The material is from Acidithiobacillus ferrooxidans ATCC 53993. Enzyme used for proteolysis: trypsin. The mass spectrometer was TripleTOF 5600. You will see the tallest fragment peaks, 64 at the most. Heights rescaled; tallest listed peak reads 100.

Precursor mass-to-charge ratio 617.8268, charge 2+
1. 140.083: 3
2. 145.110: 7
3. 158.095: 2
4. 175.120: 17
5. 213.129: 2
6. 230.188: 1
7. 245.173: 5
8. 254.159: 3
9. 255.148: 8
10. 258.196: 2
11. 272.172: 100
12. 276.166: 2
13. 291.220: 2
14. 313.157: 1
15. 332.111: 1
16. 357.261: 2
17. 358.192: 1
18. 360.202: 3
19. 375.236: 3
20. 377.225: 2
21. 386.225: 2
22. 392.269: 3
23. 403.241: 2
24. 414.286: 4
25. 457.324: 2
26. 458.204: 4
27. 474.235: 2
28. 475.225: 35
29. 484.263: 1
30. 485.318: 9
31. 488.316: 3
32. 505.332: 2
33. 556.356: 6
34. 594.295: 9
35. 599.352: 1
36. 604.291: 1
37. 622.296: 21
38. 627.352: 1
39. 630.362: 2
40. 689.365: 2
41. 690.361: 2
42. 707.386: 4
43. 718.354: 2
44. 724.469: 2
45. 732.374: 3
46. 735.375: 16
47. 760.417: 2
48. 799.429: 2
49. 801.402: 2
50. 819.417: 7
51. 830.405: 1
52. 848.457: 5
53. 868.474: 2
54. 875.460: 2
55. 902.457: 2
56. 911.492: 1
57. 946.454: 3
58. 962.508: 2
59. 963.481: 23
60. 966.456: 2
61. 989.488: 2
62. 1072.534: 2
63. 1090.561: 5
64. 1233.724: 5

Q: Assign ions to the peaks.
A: 175.120 y1+ +R | 272.172 y2+ +P | 875.460 y7+ | 962.508 y8+ +S | 360.202 b2+ +[iTRAQ4plex]-QS | 475.225 b3+ +D | 622.296 b4+ +F | 735.375 b5+ +L | 848.457 b6+ +L | 963.481 b7+ +D | 158.095 y1-NH3+ | 254.159 y2-H2O+ | 255.148 y2-NH3+ | 458.204 b3-NH3+ | 604.291 b4-H2O+ | 718.354 b5-NH3+ | 946.454 b7-NH3+ | 245.173 a1+ | 707.386 a5+ | 145.110 cleaved tag

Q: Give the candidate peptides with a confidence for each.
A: [iTRAQ4plex]-QSDFLLDPR
Probability: 99%

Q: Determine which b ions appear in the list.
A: b2, b3, b4, b5, b6 and b7.

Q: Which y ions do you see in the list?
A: y1, y2, y7 and y8.